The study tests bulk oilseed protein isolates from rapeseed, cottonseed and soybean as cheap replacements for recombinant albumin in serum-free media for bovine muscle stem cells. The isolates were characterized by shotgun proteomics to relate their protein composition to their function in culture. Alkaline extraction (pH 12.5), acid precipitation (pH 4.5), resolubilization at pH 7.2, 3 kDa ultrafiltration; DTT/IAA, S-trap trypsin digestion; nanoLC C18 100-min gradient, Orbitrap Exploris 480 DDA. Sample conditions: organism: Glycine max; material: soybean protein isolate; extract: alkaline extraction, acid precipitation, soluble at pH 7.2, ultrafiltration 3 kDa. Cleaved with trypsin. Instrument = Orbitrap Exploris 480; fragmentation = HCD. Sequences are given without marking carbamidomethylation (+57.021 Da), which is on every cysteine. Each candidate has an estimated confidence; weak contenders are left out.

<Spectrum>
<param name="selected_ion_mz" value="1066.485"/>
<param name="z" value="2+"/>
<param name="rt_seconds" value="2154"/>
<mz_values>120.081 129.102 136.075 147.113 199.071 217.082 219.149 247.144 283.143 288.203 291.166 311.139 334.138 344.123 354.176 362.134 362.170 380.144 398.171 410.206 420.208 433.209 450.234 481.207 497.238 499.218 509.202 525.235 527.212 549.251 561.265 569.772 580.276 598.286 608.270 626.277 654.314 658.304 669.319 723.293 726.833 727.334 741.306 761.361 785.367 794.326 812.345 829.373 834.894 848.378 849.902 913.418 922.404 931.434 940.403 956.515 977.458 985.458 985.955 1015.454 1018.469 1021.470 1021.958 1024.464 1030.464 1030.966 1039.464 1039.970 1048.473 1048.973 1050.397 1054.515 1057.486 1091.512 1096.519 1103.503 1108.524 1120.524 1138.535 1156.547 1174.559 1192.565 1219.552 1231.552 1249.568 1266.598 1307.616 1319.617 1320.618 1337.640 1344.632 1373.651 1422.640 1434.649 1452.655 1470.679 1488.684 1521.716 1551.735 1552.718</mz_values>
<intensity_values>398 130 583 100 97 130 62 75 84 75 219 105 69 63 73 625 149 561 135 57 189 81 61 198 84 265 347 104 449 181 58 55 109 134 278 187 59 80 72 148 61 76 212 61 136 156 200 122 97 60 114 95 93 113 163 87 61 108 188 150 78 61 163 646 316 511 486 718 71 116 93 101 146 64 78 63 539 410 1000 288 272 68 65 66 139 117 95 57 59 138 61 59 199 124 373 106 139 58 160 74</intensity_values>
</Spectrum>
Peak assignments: y1 147.113 | y3 291.166 | y4 420.208 | y5 549.251 | y9 1192.565 | y10 1320.618 | b2 217.082 | b3 380.144 | b4 527.212 | b5 626.277 | b6 741.306 | b7 812.345 | b8 940.403 | y1-H2O 129.102 | y9-H2O 1174.559 | y11-H2O 1373.651 | y12-H2O 1488.684 | b2-H2O 199.071 | b3-H2O 362.134 | b4-H2O 509.202 | b5-H2O 608.270 | b6-H2O 723.293 | b13-NH3²⁺ 848.378 | a4 499.218 | a5 598.286 | prec-H2O²⁺ 1057.486 | internal QPQ 354.176 | internal FVD 362.170 | internal SYF 398.171 | internal YFV 410.206 | internal FVDA 433.209 | internal SYFV 497.238 | internal YFVD 525.235 | imm(F) 120.081 | imm(Y) 136.075
Peptide candidates: {"ESYFVDAQPQQK[Hex]EEGSK": "probable"}
PTMs: a hexose on K12; Chemical formula: C91H138N22O37; Stretches of unproven order: E1-S2, P9-K12, G15-S16